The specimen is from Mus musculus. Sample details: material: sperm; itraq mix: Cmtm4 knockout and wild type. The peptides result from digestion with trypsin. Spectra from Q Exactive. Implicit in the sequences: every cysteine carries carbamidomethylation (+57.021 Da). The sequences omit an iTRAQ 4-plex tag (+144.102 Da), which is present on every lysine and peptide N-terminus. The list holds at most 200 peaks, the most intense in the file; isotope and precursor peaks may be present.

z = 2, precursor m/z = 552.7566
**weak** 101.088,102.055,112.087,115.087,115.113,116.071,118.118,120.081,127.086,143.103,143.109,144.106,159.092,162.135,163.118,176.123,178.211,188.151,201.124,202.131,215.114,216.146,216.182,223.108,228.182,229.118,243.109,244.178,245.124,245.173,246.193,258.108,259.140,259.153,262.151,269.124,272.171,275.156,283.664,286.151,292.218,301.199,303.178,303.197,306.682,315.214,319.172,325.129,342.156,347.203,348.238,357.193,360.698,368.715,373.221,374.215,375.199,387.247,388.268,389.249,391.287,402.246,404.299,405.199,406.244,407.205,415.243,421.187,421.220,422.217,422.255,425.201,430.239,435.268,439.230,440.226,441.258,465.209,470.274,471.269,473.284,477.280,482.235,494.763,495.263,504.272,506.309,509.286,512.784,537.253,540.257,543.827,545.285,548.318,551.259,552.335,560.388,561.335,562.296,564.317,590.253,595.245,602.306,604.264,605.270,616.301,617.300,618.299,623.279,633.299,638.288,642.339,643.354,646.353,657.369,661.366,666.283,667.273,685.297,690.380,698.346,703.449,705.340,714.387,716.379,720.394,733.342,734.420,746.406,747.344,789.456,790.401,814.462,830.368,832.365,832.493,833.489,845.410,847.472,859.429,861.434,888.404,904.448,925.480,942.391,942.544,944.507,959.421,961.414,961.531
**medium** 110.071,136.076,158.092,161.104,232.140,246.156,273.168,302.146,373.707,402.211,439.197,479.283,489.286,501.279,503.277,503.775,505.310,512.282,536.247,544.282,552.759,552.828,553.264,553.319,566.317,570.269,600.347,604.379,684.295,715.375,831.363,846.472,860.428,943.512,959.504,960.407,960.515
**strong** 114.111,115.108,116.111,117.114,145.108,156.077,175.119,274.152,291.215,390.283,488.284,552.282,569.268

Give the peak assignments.
175.12  y_1
262.15  y_2
319.17  y_3
482.24  y_4
569.27  y_5
684.30  y_6
831.36  y_7
274.15  b_1
421.22  b_2
536.25  b_3
623.28  b_4
158.09  y_1-NH3
245.12  y_2-NH3
302.15  y_3-NH3
465.21  y_4-NH3
666.28  y_6-H2O
667.27  y_6-NH3
605.27  b_4-H2O
246.16  a_1
552.76  p^2
102.06  imm(E)
112.09  imm(R-NH3)
120.08  imm(F)
136.08  imm(Y)
145.11  whole tag
114.11  tag reporter
115.11  tag reporter
115.11  tag reporter
116.11  tag reporter
117.11  tag reporter
118.12  tag reporter isotope
176.12  y_1 isotope
275.16  b_1 isotope
537.25  b_3 isotope
553.26  p^2 isotope
570.27  y_5 isotope
685.30  y_6 isotope
832.37  y_7 isotope

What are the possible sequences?
EFN(deam)SYGSR
Chance of being right: 0.99

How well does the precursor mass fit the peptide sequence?
Theoretical m/z = 552.7575, thus error = -1.7 ppm.

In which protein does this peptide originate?
Cytoplasmic aconitate hydratase (Aco1, P28271), residues 705 to 712.

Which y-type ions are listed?
y1, y2, y3, y4, y5, y6 and y7.